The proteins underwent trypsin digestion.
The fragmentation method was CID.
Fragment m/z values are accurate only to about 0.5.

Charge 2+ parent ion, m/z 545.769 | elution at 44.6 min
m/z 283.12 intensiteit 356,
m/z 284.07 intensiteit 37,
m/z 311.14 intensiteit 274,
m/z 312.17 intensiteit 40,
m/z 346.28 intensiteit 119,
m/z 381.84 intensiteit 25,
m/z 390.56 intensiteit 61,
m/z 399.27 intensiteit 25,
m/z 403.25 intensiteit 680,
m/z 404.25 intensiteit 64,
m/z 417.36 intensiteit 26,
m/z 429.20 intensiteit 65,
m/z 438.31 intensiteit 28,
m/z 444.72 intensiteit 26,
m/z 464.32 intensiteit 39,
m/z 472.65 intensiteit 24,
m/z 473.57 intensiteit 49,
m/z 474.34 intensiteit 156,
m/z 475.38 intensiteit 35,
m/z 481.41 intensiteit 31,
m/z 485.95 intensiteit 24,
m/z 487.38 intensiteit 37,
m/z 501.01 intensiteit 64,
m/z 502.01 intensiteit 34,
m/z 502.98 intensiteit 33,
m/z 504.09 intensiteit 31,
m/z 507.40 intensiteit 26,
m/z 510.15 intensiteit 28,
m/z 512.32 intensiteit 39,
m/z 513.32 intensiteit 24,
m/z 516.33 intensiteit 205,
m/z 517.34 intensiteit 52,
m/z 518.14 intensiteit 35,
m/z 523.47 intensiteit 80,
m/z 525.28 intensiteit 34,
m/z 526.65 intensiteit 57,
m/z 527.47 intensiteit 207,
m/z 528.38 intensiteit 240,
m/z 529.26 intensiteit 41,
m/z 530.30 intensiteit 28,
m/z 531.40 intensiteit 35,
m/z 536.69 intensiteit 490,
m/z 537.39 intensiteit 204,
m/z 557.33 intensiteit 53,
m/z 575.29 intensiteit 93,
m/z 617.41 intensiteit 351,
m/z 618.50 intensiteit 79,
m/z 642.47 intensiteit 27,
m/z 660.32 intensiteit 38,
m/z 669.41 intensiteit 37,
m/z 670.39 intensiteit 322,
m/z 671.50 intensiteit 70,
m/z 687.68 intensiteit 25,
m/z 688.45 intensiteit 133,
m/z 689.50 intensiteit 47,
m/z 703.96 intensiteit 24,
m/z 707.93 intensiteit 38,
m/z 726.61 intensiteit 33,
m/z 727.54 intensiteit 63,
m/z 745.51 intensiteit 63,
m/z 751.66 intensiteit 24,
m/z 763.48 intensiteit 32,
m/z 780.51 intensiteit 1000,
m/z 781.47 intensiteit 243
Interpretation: YFYTIGGNR
Confidence: high
Mods: none; Backbone bonds with an ion: 5 of 8; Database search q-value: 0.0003; Protein's organism: Butyrivibrio fibrisolvens; Measured neutral mass: 1089.523 Da
Peak assignments: [(283.12, "a2"), (311.14, "b2"), (346.28, "y3"), (403.25, "y4"), (404.25, "y4 iso1"), (474.34, "b3"), (475.38, "b3 iso1"), (516.33, "y5"), (517.34, "y5 iso1"), (536.69, "parent-18^2+"), (557.33, "b4-18"), (575.29, "b4"), (617.41, "y6"), (618.50, "y6 iso1"), (670.39, "b5-18"), (671.50, "b5-18 iso1"), (688.45, "b5"), (689.50, "b5 iso1"), (745.51, "b6"), (763.48, "y7-17"), (780.51, "y7"), (781.47, "y7 iso1")]